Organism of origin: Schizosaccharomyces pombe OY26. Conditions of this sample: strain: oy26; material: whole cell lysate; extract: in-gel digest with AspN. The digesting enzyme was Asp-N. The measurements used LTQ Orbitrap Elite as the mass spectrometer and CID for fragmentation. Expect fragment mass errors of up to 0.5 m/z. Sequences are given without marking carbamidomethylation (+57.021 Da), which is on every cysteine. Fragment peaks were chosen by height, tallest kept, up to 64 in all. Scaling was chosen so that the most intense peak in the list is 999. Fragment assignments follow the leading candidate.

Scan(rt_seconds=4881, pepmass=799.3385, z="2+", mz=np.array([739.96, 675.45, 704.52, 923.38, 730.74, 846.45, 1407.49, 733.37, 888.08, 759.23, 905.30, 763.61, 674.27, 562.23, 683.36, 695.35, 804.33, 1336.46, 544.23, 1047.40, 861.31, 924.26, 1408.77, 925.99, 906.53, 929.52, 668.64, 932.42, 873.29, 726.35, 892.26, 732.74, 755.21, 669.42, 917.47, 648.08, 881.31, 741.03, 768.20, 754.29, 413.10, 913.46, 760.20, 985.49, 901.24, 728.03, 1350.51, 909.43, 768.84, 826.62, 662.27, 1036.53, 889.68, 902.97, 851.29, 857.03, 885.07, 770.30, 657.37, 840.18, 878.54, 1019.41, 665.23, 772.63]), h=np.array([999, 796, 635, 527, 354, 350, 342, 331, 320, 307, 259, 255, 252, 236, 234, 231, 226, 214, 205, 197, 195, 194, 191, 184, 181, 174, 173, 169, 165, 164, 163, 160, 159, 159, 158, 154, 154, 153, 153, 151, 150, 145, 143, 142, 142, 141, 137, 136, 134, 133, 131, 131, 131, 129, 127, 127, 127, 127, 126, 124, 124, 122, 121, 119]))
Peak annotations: 544.23 b5-H2O | 562.23 b5 | 675.45 b6 or y12-H2O++ | 704.52 b12++ | 739.96 b13++ | 905.30 y8-H2O | 923.38 y8 | 924.26 y8 13C | 932.42 b8 | 1019.41 y9-NH3 or a9 | 1036.53 y9 | 1047.40 b9 | 1336.46 b11 | 1407.49 b12
Best hit: DDMSLIKEDCEAAT
Match confidence: 99%
Not ruled out: nothing close
Modified residues: only the fixed ones | Formula: C63H104N16O28S2 | Order not shown by the fragments: D1-L5, K7-E8, C10-E11